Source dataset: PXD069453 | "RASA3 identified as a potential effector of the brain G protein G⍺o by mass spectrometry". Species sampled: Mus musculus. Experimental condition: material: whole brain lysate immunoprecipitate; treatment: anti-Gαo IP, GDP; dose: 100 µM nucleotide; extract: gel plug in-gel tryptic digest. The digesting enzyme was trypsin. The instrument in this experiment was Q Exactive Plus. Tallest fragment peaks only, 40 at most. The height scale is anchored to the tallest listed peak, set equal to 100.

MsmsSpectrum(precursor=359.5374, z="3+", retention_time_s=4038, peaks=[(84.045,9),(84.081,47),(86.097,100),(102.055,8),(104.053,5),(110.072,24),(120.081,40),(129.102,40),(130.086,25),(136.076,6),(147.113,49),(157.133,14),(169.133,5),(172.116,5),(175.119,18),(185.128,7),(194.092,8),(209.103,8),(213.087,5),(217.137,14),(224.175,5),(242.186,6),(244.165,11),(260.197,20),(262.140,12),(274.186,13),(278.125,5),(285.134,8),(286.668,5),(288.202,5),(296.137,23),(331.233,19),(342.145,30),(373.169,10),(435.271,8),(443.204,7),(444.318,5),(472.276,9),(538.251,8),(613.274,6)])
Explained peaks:
m/z 147.113: y1 +K
m/z 262.140: y2 +D
m/z 538.251: y4 +FE
m/z 242.186: b2 +KL
m/z 129.102: y1-H2O
m/z 130.086: y1-NH3
m/z 373.169: y3-H2O
m/z 224.175: b2-H2O
m/z 84.045: Imm-E-H2O
m/z 84.081: Imm-K-NH3
m/z 86.097: Imm-L/I
m/z 102.055: Imm-E
m/z 120.081: Imm-F
Call: KLPVTFEDK [99%]
Elemental formula: C50H81N11O15; Precursor mass error: -0.9 ppm; Intensity explained: 55%; Backbone bonds with an ion: 4 of 8; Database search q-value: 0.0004; Measured neutral mass: 1075.590 Da